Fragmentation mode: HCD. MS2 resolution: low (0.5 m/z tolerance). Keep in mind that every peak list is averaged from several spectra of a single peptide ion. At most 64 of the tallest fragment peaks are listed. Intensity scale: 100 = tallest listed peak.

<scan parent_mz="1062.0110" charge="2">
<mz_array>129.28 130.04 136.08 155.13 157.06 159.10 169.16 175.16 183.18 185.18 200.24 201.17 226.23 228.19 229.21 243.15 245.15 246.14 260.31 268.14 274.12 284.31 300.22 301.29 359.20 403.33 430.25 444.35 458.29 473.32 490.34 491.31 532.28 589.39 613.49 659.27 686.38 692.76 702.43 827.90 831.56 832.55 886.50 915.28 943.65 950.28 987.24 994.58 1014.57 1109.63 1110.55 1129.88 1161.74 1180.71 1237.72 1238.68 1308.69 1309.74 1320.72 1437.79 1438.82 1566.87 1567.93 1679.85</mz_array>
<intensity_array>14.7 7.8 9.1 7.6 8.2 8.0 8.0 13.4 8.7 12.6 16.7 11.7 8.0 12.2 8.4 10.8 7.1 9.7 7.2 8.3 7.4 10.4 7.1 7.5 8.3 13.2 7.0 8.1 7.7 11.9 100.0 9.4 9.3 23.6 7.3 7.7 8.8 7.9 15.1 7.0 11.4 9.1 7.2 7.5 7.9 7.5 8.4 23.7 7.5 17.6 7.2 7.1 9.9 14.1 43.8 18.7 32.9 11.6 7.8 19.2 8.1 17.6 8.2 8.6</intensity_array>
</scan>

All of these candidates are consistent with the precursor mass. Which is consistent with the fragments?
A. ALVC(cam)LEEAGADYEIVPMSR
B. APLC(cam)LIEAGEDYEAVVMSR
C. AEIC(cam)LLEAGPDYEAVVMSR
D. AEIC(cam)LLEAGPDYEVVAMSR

Best fit: A

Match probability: 99%
Labelled peaks:
mz,ion
490.34,y4
1237.72,y11
1308.69,y12
994.58,y8
589.39,y5
1437.79,y13
1238.68,y11+i
1109.63,y9
1566.87,y14
702.43,y6
1180.71,y10
175.16,y1
185.18,b2
473.32,y4-NH3
1309.74,y12+i
831.56,y7
284.31,b3
491.31,y4+i
136.08,Y immonium
686.38,b6
1679.85,y15
1567.93,y14+i
1438.82,y13+i
444.35,b4
943.65,b9
1014.57,b10
886.50,b8
1110.55,y9+i
245.15,y2-NH3